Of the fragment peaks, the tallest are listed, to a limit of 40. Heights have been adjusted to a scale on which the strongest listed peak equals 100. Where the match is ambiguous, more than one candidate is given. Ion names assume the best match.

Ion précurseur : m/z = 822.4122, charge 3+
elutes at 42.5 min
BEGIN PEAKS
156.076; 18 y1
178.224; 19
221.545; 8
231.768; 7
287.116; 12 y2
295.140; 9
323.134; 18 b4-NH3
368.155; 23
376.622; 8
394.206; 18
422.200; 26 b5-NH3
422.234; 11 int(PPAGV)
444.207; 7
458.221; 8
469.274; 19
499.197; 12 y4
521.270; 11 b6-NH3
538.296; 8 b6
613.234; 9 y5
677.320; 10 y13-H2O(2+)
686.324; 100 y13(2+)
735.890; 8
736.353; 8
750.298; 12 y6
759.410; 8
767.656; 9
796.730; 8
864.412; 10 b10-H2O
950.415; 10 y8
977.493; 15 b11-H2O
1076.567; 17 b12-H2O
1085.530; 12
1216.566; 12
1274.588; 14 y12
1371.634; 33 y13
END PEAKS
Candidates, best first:
* QGPGVVTAGDIVPPAGVTVHNPDMH (confidence 90%)
Matched intensity: 64%
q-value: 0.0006
Source protein: DNA-directed RNA polymerase subunit alpha (rpoA, A0QSL8)
Position in protein: 100-124
Species: Mycolicibacterium smegmatis
Termini: one end was not made by the enzyme

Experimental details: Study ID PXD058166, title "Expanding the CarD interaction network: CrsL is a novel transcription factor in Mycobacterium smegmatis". Organism(s): Mycolicibacterium smegmatis. Sample details: material: cells; genotype: CarD-FLAG; treatment: anhydrotetracycline induction; dose: 1 ng/mL anhydrotetracycline; time: stationary phase (24 h); medium: Middlebrook 7H9 with 0.2% glycerol and 0.05% Tween 80; extract: anti-FLAG immunoprecipitation eluate. Digestion protease: trypsin. MS/MS on Orbitrap Fusion Lumos, fragmentation by HCD.